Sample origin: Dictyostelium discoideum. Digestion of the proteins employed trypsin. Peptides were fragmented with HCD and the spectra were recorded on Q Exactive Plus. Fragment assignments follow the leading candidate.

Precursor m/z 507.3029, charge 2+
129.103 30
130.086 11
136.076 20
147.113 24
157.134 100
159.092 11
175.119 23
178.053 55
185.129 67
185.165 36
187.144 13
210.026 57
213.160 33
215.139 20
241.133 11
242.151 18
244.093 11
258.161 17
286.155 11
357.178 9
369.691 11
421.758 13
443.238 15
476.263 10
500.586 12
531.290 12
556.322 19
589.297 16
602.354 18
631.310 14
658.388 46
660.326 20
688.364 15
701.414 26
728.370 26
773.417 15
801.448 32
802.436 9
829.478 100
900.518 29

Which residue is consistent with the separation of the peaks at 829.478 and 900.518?
The interval measures 71.040 and matches alanine (A), residue mass 71.037.

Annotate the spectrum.
m/z 129.103: y1-H2O
m/z 130.086: y1-NH3
m/z 147.113: y1
m/z 157.134: a2
m/z 185.129: b2
m/z 242.151: b3
m/z 357.178: int. NEL
m/z 602.354: y5
m/z 701.414: y6
m/z 829.478: y8
m/z 900.518: y9

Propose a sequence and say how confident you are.
LAGAVNELVK
How sure: very strong

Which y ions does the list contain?
y1, y5, y6, y8 and y9.